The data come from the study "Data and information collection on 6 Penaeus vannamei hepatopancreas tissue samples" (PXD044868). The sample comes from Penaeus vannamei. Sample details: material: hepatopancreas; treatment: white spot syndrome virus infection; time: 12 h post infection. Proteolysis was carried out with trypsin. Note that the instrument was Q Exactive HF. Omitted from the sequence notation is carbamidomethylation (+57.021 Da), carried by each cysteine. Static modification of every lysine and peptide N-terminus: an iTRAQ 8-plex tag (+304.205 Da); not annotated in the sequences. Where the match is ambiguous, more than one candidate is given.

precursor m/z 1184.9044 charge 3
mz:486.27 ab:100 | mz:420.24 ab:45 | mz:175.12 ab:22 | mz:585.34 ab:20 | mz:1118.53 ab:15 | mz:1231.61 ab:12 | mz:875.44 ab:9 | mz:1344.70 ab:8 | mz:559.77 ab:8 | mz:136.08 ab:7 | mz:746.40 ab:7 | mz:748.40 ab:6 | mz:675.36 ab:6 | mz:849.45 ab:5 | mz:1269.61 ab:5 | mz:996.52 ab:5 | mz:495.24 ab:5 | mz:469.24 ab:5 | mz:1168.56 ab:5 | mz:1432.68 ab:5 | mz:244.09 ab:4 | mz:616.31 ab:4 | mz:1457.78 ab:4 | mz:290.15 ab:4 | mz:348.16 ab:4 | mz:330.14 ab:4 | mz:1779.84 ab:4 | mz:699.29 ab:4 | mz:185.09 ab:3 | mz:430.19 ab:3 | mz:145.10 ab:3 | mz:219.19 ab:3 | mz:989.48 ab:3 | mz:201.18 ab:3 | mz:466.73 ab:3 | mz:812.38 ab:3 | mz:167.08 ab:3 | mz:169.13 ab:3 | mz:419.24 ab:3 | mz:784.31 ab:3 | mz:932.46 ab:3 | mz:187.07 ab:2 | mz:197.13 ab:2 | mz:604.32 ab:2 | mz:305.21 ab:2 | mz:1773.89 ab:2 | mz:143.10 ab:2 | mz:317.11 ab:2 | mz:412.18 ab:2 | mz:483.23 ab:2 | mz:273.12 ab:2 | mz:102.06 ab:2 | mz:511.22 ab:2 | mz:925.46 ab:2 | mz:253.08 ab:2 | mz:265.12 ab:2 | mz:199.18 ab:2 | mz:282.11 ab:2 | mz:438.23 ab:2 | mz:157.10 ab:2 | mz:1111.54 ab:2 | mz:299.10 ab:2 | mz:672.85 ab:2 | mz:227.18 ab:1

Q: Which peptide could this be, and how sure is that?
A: DPSAAEGGELILGGSDPSYYTGDFTYVPVDR 99%

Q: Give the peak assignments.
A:
102.06 → immonium E
136.08 → immonium Y
157.10 → int PS-28
167.08 → int PS-18
169.13 → int VP-28
175.12 → y1
185.09 → int PS
187.07 → int EG
197.13 → int VP
199.18 → int LI-28
227.18 → int LI
244.09 → int EGG
265.12 → int YT
273.12 → y2-17
290.15 → y2
305.21 → tag ion
317.11 → int GGSD
330.14 → int PSY-18
348.16 → int PSY
420.24 → b1
469.24 → y4-17
486.27 → y4
511.22 → int PSYY
585.34 → y5
604.32 → b3
675.36 → b4
746.40 → b5
748.40 → y6
849.45 → y7
875.44 → b6
932.46 → b7
989.48 → b8
996.52 → y8
1111.54 → y9
1118.53 → b9
1168.56 → y10
1231.61 → b10
1269.61 → y11
1344.70 → b11
1432.68 → y12
1457.78 → b12
1773.89 → b16
1779.84 → y15

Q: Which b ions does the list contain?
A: b1, b3, b4, b5, b6, b7, b8, b9, b10, b11, b12 and b16.

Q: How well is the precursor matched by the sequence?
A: m/z calculated: 1184.9035. Resulting error: +0.8 ppm.

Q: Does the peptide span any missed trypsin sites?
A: The peptide contains none.

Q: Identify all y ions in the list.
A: y1, y2, y4, y5, y6, y7, y8, y9, y10, y11, y12 and y15.